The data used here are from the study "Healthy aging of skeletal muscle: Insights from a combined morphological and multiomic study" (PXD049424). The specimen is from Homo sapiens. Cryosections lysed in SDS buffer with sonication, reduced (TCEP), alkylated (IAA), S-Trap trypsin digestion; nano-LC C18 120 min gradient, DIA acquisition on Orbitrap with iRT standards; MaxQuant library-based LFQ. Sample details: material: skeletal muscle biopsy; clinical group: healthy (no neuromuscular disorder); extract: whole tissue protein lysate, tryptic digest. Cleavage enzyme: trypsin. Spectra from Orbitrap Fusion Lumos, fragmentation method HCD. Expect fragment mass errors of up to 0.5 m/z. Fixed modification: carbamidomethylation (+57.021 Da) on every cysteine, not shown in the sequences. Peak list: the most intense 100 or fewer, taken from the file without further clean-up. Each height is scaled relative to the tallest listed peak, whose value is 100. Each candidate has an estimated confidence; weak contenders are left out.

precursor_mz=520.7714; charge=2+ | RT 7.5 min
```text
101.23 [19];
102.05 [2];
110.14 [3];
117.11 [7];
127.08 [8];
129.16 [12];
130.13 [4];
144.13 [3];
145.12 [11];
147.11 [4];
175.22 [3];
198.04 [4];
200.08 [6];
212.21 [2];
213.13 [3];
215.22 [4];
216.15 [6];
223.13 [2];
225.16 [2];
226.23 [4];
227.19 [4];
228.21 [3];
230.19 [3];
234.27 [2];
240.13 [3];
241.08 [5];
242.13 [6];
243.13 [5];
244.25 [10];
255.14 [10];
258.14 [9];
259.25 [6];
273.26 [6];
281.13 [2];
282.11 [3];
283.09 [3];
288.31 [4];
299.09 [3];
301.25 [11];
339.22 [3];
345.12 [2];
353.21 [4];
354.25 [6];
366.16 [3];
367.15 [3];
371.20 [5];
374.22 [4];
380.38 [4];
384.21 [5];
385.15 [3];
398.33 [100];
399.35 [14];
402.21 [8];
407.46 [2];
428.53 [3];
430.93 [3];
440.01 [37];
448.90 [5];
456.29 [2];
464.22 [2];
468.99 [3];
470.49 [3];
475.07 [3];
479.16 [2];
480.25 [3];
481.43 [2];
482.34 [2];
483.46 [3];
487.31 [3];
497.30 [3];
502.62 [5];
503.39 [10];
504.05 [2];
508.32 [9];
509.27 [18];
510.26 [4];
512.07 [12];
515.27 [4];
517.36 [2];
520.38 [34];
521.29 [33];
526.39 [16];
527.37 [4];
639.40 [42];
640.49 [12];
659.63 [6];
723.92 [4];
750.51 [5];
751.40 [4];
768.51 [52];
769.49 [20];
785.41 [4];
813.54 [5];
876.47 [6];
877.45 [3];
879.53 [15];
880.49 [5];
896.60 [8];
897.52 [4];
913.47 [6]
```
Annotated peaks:
147.11: y1 +K
244.25: y2 +P
301.25: y3 +G
398.33: y4 +P
526.39: y5 +Q
639.40: y6 +L
768.51: y7 +E
896.60: y8 +Q
145.12: b2 +GS
273.26: b3 +Q
402.21: b4 +E
515.27: b5 +L
129.16: y1-H2O
226.23: y2-H2O
508.32: y5-H2O
509.27: y5-NH3
750.51: y7-H2O
879.53: y8-NH3
440.01: y8-H2O++
127.08: b2-H2O
255.14: b3-H2O
384.21: b4-H2O
497.30: b5-H2O
876.47: b9-H2O
117.11: a2
374.22: a4
512.07: precursor-H2O++
399.35: y4 13C
510.26: y5-NH3 13C
527.37: y5 13C
640.49: y6 13C
769.49: y7 13C
880.49: y8-NH3 13C
897.52: y8 13C
Possible peptides:
1. GSQELQPGPK (0.99)
Mods: none
Elemental formula: C44H73N13O16
Calculated monoisotopic mass: 1039.5298 Da
Precursor error: -1.5 ppm
Bond coverage: 8 of 9
Source protein: Obscurin (OBSCN, Q5VST9)
Protein positions: 2325-2334
Organism: Homo sapiens
Neutral mass: 1039.528 Da
Order not shown by the fragments: G1-S2